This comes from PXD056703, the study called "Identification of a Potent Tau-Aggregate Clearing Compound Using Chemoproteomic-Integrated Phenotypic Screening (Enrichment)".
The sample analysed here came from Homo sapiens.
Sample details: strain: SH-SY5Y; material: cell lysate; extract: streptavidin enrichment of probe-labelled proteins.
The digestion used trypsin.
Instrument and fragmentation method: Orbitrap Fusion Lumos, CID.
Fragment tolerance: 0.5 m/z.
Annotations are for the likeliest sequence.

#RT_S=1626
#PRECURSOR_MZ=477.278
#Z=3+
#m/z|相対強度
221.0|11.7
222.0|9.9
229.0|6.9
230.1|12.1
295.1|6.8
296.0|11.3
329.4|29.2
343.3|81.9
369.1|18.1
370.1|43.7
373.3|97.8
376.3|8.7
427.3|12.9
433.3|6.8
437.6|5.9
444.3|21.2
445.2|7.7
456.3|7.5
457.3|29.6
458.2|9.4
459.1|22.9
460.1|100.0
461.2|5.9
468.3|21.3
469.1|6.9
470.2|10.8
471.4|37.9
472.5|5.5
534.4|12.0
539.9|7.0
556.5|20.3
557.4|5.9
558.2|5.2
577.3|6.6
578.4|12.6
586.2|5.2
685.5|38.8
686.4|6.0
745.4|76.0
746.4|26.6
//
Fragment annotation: b4^2+ (343.3), y7^2+ (373.3), b6^2+ (427.3), y8^2+ (437.6), y10^3+ (444.3), b2 (457.3), b2 13C (458.2), p-18^3+ (471.4), b8^2+ (534.4), b3 (556.5), b3 13C (557.4), y5 (577.3), b4 (685.5), b4 13C (686.4), y7 (745.4), y7 13C (746.4)
Ranking:
1. VK[+229.1629]VEPAVDTSR 95%
Modified residues: a TMT 6/10/11-plex tag on K2
Theoretical neutral mass: 1428.8139 Da
Matched intensity: 56%
Cleavages seen: 6 of 10
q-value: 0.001
Species: Homo sapiens
Observed mass: 1428.812 Da
Order taken from the database: P5-A6, V7-D8, T9-R11